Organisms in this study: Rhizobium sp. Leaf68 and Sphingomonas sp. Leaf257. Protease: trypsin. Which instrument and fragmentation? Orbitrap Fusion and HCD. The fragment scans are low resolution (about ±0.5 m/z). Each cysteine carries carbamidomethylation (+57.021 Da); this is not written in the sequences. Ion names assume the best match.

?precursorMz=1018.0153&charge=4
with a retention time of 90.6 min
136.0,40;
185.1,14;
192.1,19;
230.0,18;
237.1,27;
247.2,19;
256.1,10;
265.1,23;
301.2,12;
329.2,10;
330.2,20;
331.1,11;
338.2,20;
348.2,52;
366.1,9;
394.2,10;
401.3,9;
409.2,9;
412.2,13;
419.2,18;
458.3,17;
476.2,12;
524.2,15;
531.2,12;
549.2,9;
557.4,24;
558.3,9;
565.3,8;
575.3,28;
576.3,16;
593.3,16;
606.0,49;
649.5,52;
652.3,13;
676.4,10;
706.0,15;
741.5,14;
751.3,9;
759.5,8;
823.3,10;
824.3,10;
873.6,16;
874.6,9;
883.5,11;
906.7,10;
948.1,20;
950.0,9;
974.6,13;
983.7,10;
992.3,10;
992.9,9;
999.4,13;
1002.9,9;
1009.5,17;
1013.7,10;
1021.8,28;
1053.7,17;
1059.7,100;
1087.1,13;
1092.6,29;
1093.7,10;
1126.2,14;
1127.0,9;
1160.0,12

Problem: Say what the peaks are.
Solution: 1059.7: y29^3+ | 649.5: y11^2+ | 348.2: b3-H2O | 606.0: y10^2+ | 136.0: immonium Y | 575.3: b6-H2O | 237.1: a2 | 557.4: y9^2+ | 265.1: b2 | 338.2: y2 | 247.2: b2-H2O | 419.2: b4-H2O | 593.3: b6 | 706.0: y12^2+ | 524.2: y4 | 1126.2: y31^3+ | 741.5: y13^2+ | 652.3: y5 | 999.4: y8 or b19^2+ | 476.2: b5-H2O | 676.4: b7-H2O | 906.7: y25^3+ | 1013.7: p-H2O^4+ | 751.3: y6 | 366.1: b3

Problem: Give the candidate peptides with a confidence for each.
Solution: YTTAGVTTVNSQEVGGYRLGAGLEYAISPNTFVKGEYR
Match confidence: near certain, 99%
Also possible: none in contention

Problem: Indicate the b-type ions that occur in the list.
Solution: b2, b3 and b6.

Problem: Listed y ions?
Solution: y2, y4, y5, y6, y9, y10, y11, y12, y13, y25, y29 and y31.

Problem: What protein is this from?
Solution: Porin family protein (HKX05_00435, A0ABX1UCB0, Sphingomonas sanguinis), residues 138 to 175; number of other genes with the same peptide: 4.